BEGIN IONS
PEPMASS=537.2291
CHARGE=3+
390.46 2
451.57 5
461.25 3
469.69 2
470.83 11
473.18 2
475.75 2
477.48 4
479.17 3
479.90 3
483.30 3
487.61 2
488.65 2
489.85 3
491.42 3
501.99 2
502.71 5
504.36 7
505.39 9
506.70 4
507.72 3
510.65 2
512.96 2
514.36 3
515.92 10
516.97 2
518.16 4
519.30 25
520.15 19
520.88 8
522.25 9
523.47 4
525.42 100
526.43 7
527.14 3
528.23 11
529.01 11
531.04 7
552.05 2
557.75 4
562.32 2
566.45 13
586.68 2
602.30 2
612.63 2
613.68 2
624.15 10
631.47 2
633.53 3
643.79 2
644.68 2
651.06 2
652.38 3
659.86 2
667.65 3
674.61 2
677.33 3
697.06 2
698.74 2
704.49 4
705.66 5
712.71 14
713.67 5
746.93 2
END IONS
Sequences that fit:
1. EAYDTESHGETSQR (99%)
Modified residues: none | Calculated monoisotopic mass: 1608.6652 Da | Precursor error: +0.2 ppm | Share of listed intensity explained: 12%
Explained peaks: 677.33 y6 | 515.92 y9^2+ | 566.45 y10^2+ | 624.15 y11^2+ | 470.83 y12^3+ | 479.17 b4

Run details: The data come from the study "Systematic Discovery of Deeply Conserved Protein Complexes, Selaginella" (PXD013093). The biological material was derived from Selaginella moellendorffii. Recorded for this sample: run type: fraction series; material: green tissue; extract: native protein extract, size exclusion chromatography; fraction: SEC fraction 06. Proteolysis was carried out with trypsin. Analysis was carried out on Orbitrap Fusion Lumos. Fragment m/z values are accurate only to about 0.5.